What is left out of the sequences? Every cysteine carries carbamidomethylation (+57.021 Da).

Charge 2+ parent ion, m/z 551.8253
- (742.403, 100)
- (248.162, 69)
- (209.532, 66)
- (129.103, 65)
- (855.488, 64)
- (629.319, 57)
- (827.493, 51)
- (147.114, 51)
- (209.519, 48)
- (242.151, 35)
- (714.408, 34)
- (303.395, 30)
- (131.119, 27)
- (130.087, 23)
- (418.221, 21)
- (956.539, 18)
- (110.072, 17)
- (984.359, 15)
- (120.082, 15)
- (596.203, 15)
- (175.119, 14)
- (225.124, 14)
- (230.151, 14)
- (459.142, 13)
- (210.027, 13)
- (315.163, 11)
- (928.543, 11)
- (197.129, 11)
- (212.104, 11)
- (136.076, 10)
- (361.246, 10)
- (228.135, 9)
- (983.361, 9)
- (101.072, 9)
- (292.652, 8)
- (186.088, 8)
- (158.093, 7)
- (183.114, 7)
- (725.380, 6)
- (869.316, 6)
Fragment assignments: imm. F (120.08), y1-H2O (129.10), y1-NH3 (130.09), y1 (147.11), int NP (212.10), int NL (228.14), y2-H2O (230.15), y2 (248.16), b5++ (315.16), y3 (361.25), b3 (418.22), b5 (629.32), a6 (714.41), b6-NH3 (725.38), b6 (742.40), a7 (827.49), b7 (855.49), a8 (928.54), b8 (956.54)
Likeliest peptide: RFNPNLITK
Est. probability: 99%
Modifications: none
Intensity explained: 63%
Bond coverage: 5 of 8
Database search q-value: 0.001
Source protein: Lipoyl synthase, mitochondrial (Las, Q7JQW6)
Species: Drosophila melanogaster

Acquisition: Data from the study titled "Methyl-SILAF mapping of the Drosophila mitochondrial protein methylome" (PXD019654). Species: Drosophila melanogaster. Enzyme: trypsin. The fragmentation method was HCD.